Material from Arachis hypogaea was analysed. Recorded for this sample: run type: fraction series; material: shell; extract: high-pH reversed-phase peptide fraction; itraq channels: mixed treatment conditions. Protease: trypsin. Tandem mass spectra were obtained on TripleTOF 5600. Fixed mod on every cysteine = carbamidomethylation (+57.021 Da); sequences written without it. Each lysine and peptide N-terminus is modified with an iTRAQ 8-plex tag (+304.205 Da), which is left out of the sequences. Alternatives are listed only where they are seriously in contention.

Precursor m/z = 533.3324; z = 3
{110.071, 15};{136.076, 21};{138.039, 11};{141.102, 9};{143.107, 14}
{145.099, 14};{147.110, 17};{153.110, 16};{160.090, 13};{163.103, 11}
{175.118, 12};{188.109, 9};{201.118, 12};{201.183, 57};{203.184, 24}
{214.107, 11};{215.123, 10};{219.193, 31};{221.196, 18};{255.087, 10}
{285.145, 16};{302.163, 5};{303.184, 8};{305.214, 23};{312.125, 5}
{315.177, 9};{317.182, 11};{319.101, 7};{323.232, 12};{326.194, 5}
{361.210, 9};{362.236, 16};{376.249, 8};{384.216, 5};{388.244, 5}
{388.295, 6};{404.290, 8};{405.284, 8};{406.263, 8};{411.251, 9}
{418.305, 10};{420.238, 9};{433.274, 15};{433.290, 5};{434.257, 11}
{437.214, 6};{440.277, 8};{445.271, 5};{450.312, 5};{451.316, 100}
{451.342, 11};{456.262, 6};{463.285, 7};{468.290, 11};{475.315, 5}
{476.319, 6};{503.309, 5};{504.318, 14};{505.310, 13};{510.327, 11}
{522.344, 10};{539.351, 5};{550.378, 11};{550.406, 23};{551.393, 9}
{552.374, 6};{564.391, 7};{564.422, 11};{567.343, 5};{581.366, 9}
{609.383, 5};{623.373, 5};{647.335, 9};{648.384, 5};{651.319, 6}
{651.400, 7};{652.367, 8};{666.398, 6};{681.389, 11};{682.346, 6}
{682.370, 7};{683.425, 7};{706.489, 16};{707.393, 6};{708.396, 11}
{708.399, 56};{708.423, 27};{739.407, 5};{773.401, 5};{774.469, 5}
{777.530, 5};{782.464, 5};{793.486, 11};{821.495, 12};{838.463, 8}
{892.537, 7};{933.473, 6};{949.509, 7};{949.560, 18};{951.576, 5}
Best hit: GAAFGLAGVVK (confidence 0.99)
PTMs: only the fixed ones
Chemical formula: C60[13C]14H124N18[15N]2O18
Calculated monoisotopic mass: 1596.9813 Da
Bonds covered: 9 of 10
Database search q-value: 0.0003
Measured neutral mass: 1596.975 Da
Residues whose order the peaks leave open: F4-G5
Explained peaks:
451.316  y1
708.399  b5
305.214  intact tag
949.560  b8
362.236  b1
706.489  y4
433.274  b2
504.318  b3
821.495  b6
550.378  y2
405.284  a2
892.537  b7
476.319  a3
777.530  y5